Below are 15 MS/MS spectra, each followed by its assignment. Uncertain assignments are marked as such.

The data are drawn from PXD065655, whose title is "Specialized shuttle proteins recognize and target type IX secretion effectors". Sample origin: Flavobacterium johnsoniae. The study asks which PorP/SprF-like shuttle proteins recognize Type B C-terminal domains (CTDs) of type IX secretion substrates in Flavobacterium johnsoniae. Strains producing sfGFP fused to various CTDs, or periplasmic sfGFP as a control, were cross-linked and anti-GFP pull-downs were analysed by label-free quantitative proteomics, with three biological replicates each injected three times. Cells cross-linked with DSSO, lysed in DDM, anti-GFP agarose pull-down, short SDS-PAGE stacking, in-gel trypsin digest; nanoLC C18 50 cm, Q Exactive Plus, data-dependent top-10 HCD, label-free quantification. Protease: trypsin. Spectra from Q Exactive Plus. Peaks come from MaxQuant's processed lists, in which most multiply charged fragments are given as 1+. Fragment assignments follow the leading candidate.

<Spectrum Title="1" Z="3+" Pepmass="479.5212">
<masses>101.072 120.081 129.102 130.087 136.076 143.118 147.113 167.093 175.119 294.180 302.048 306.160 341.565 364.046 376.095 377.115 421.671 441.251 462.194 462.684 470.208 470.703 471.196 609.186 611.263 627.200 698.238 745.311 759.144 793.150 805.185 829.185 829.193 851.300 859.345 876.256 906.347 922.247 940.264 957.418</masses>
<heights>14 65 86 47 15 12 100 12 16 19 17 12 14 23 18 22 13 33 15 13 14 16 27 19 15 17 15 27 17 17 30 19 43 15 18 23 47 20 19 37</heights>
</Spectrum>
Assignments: 120.081 (immonium F), 609.186 (b5-18), 627.200 (b5), 175.119 (y1), 698.238 (b6), 611.263 (y4), 101.072 (immonium Q)
Possible sequences:
* HDDD[Carbamidomethyl]SAQEC[Carbamidomethyl]FR	very low, 10%
* HDD[Carbamidomethyl]DSAQEC[Carbamidomethyl]FR	very low, 10%
* [Carbamidomethyl]-HDDDSAQEC[Carbamidomethyl]FR	very low, 10%
* HD[Carbamidomethyl]DDSAQEC[Carbamidomethyl]FR	very low, 5%
Localization is not certain.

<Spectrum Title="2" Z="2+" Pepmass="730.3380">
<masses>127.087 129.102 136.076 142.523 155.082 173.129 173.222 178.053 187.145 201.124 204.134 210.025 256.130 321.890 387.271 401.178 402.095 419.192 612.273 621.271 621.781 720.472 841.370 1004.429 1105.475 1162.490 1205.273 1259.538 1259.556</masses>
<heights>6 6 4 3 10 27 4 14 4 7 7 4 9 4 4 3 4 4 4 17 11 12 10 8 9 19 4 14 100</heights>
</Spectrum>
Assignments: 1259.556 (y11), 173.129 (a2), 1162.490 (y10), 621.271 (y11-18^2), 155.082 (int PG), 841.370 (y7), 1105.475 (y9), 256.130 (int PGT), 1004.429 (y8), 204.134 (y2), 201.124 (b2), 129.102 (y1-18), 127.087 (int PG-28), 136.076 (immonium Y), 419.192 (int PGTY)
Possible sequences:
* TVPGTYSTD[Carbamidomethyl]NYGK	moderate, 70%

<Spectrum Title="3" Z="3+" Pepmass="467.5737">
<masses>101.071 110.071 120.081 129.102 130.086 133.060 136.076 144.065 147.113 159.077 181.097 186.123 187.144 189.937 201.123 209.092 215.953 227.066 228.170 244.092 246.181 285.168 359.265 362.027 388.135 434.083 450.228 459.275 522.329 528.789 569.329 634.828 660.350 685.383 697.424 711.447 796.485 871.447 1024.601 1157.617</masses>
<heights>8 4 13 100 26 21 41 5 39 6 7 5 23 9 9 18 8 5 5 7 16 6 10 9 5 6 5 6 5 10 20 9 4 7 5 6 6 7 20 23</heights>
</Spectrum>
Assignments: 129.102 (y1-18), 136.076 (immonium Y), 147.113 (y1), 130.086 (y1-17), 1157.617 (y9), 246.181 (y2), 359.265 (y3), 528.789 (y8^2), 634.828 (y10-17^2), 101.071 (immonium Q), 244.092 (b2), 871.447 (y6), 228.170 (y2-18), 522.329 (y4), 227.066 (b2-17)
Possible sequences:
* DQTGKE[Carbamidomethyl]YYIVK	moderate, 70%

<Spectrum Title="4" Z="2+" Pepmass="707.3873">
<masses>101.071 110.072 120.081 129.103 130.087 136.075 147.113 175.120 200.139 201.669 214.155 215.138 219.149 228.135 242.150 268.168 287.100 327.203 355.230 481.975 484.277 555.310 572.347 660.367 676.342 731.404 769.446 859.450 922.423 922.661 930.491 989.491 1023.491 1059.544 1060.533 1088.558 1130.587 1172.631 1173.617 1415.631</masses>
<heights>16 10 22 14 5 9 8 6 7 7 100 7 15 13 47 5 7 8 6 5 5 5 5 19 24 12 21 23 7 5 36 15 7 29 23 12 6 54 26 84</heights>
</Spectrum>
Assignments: 214.155 (a2), 1172.631 (y11), 242.150 (b2), 930.491 (y9), 1059.544 (y10), 859.450 (y8), 660.367 (y6), 101.071 (a1), 731.404 (y7), 215.138 (int TI), 175.120 (y1), 355.230 (b3), 484.277 (b4), 555.310 (b5)
Possible sequences:
* [Carbamidomethyl]-AIIEAQAAAETIR	moderate, 65%

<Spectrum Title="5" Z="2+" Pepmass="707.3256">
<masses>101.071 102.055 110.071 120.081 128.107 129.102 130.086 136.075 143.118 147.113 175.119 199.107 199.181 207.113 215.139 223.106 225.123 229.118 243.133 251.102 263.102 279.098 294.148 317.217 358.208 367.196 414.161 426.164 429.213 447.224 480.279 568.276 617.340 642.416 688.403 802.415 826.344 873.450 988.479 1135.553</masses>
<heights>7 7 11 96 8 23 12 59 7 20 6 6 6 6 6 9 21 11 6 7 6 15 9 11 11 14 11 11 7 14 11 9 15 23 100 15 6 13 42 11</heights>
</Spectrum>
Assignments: 120.081 (immonium F), 136.075 (immonium Y), 988.479 (y9), 129.102 (y1-18), 147.113 (y1), 617.340 (y5), 279.098 (b2), 802.415 (y7), 367.196 (y3), 873.450 (y8), 130.086 (y1-17), 110.071 (immonium H), 426.164 (b3), 480.279 (y4), 1135.553 (y10), 568.276 (y10^2), 251.102 (a2), 263.102 (int FD)
Possible sequences:
* S[Formyl]YFDANAHLGYK	low, 50%
* [Formyl]-SYFDANAHLGYK	very low, 35%
Localization is not certain.

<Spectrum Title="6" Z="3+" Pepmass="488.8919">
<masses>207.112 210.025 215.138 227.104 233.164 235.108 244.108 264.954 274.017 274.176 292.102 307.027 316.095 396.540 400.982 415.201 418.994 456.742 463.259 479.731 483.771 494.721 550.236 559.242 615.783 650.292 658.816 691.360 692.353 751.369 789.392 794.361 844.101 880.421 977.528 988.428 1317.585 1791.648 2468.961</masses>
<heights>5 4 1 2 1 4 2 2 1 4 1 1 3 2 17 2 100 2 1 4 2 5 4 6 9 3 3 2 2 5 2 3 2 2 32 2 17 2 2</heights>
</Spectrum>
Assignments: 1317.585 (y13), 615.783 (y12^2), 559.242 (y11^2), 494.721 (y10^2), 207.112 (a2), 550.236 (y11-18^2), 235.108 (b2), 650.292 (y13-18^2), 794.361 (y8), 988.428 (y10), 463.259 (y5)
Possible sequences:
* FSIEGHTDS[Formyl]TGSAK	very low, 20%
* FSIEGHT[Formyl]DSTGSAK	very low, 10%
Localization is not certain.

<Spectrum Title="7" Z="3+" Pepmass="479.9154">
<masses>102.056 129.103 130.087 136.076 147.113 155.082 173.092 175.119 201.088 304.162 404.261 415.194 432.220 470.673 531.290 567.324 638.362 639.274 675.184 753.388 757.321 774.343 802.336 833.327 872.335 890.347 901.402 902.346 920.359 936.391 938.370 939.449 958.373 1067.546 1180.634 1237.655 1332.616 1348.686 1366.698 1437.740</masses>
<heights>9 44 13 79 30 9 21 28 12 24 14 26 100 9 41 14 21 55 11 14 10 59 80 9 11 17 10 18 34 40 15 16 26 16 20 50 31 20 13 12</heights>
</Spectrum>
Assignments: 136.076 (immonium Y), 1237.655 (y10), 175.119 (y1), 173.092 (a2), 638.362 (y5), 1348.686 (y11-18), 1180.634 (y9), 939.449 (y7), 1067.546 (y8), 404.261 (y3), 753.388 (y6), 567.324 (y4), 1366.698 (y11), 1437.740 (precursor), 201.088 (b2), 102.056 (immonium E)
Possible sequences:
* AEGLKE[Carbamidomethyl]DAYTKR	moderate, 75%

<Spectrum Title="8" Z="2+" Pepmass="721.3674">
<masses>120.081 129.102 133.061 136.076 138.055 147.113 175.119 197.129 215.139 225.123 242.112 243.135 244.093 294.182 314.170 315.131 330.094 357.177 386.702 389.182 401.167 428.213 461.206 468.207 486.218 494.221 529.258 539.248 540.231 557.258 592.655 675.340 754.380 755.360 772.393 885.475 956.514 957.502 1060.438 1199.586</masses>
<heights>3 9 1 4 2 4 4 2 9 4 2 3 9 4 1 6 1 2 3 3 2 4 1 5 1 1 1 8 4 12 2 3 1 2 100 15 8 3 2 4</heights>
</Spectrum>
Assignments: 772.393 (y7), 885.475 (y8), 557.258 (b5), 244.093 (int DQ), 215.139 (a2), 539.248 (b5-18), 956.514 (y9), 315.131 (int DQA), 468.207 (b4-18), 1199.586 (y11), 225.123 (b2-18), 428.213 (int IDQA), 175.119 (y1), 540.231 (b5-17), 243.135 (b2), 675.340 (y6), 386.702 (y7^2), 357.177 (int IDQ), 755.360 (y7-17), 486.218 (b4), 529.258 (a5), 754.380 (y7-18)
Possible sequences:
* EIDQALPGASVE[Carbamidomethyl]R	moderate, 70%

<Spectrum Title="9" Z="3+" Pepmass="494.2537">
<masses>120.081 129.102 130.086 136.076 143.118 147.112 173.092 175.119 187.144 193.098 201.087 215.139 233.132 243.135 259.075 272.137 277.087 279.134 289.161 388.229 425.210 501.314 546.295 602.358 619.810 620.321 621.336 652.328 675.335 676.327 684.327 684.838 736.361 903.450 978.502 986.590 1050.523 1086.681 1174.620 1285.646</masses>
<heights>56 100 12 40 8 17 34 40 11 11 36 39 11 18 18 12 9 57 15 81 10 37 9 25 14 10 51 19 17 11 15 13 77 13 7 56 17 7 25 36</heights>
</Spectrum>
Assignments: 736.361 (y6), 120.081 (immonium F), 621.336 (y5), 175.119 (y1), 215.139 (a2), 1174.620 (y10-64), 243.135 (b2), 675.335 (y11-18^2), 684.327 (y11^2), 619.810 (y10^2), 546.295 (y9^2), 978.502 (y8)
Possible sequences:
* IEM[Oxidation]INKN[Deamidated]GEIFR	very high, 99%
Molecular formula: C64H105N17O21S; Theoretical neutral mass: 1479.7392 Da; Share of listed intensity explained: 34%; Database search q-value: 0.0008

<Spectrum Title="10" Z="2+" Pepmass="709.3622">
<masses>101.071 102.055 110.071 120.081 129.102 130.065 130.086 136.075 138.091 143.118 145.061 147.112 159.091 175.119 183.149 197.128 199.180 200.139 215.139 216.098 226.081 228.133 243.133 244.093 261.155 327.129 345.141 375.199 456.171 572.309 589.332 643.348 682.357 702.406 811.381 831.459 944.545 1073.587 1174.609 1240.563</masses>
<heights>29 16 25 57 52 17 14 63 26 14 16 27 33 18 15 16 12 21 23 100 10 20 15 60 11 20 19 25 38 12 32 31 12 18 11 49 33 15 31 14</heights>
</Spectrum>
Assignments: 216.098 (a2), 244.093 (b2), 129.102 (y1-18), 831.459 (y7), 456.171 (b4-18), 944.545 (y8), 589.332 (y5), 147.112 (y1), 375.199 (y3), 215.139 (int IT), 200.139 (int LN-28), 327.129 (b3-18), 228.133 (int LN), 345.141 (b3), 702.406 (y6), 102.055 (immonium E), 197.128 (int IT-18), 145.061 (a1), 1073.587 (y9), 243.133 (int EI), 130.086 (y1-17), 572.309 (y5-17), 811.381 (b7-18), 261.155 (y2), 226.081 (b2-18)
Possible sequences:
* D[Carbamidomethyl]ATEIEITLNNK	low, 55%
* [Carbamidomethyl]-DATEIEITLNNK	very low, 20%
Localization is not certain.

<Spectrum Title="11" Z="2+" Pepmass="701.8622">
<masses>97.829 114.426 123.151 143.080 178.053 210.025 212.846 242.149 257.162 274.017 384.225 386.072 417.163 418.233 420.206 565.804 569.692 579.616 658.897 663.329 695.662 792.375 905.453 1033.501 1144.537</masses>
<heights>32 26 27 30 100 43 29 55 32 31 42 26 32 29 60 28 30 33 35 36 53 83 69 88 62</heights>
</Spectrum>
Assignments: 1033.501 (y9), 792.375 (y7), 905.453 (y8), 1144.537 (y10-17), 420.206 (y3), 242.149 (b2), 663.329 (y6)
Possible sequences:
* LQQQIESGVSE[Carbamidomethyl]K	moderate, 70%

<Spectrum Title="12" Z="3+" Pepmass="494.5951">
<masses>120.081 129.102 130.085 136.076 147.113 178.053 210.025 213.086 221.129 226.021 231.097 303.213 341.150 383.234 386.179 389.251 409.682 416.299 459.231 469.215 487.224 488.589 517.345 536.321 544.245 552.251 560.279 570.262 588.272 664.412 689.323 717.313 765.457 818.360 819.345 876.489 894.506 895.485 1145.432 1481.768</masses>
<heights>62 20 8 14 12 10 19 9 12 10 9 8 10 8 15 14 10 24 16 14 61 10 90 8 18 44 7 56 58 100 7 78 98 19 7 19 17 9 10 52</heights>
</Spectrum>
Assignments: 664.412 (y5), 765.457 (y6), 517.345 (y4), 717.313 (b7), 120.081 (immonium F), 487.224 (b5), 588.272 (b6), 570.262 (b6-18), 1481.768 (precursor), 416.299 (y3), 129.102 (y1-18), 876.489 (y7-18), 818.360 (b8), 894.506 (y7), 459.231 (a5), 386.179 (b4), 469.215 (b5-18), 147.113 (y1), 488.589 (precursor-18^3), 409.682 (b8^2), 213.086 (int TE-18), 231.097 (int TE), 130.085 (y1-17), 303.213 (y2), 383.234 (y6^2), 689.323 (a7), 560.279 (a6)
Possible sequences:
* [Formyl]-RGSGTTETFTIRK	low, 55%
* RGS[Formyl]GTTETFTIRK	very low, 25%
Localization is not certain.

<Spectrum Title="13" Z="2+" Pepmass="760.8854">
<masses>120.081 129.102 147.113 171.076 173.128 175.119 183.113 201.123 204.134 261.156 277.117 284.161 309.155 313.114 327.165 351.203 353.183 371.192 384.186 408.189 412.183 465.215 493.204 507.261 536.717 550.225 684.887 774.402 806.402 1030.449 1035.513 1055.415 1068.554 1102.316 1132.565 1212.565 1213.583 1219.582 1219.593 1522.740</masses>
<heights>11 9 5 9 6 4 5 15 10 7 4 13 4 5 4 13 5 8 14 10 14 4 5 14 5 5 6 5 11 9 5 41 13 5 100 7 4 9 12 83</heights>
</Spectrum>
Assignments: 1132.565 (y9), 201.123 (b2), 507.261 (y4), 284.161 (b3-18), 1219.593 (y10), 806.402 (y6), 408.189 (y3), 129.102 (y1-18), 371.192 (b4-18), 261.156 (y2), 173.128 (a2), 147.113 (y1), 183.113 (b2-18), 1035.513 (y8), 309.155 (int PTQ-18), 327.165 (int PTQ)
Possible sequences:
* ISTSPTQE[Carbamidomethyl]IVM[Oxidation]NK	moderate, 75%

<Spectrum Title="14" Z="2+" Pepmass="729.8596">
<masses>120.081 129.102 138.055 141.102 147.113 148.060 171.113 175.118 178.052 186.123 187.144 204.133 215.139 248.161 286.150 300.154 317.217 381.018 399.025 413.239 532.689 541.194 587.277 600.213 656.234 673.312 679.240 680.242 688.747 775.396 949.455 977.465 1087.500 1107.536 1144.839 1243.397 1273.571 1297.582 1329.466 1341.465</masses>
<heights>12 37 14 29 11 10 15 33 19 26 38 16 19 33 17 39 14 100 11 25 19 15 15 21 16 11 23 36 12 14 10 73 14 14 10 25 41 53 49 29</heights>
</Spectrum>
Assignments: 1273.571 (y11), 129.102 (y1-18), 248.161 (y2), 120.081 (immonium F), 147.113 (y1), 673.312 (y5), 949.455 (b8)
Possible sequences:
* K[Carbamidomethyl]GETVDVYFDTK	very low, 25%
* [Carbamidomethyl]-KGETVDVYFDTK	very low, 10%
Localization is not certain.

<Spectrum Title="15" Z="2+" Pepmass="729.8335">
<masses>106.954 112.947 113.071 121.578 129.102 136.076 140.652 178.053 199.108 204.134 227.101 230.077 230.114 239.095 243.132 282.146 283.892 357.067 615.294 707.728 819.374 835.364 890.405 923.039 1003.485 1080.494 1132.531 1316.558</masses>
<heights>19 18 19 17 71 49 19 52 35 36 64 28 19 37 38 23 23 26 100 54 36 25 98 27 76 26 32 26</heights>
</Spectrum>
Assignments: 615.294 (y10^2), 890.405 (y7), 1003.485 (y8), 129.102 (y1-18), 819.374 (y6), 1132.531 (y9), 230.077 (b2)
Possible sequences:
* DNPELADELEE[Carbamidomethyl]K	very low, 10%
* DNPELADELE[Carbamidomethyl]EK	very low, 10%
* DNPELAD[Carbamidomethyl]ELEEK	very low, 10%
* DNPELADE[Carbamidomethyl]LEEK	very low, 10%
Localization is not certain.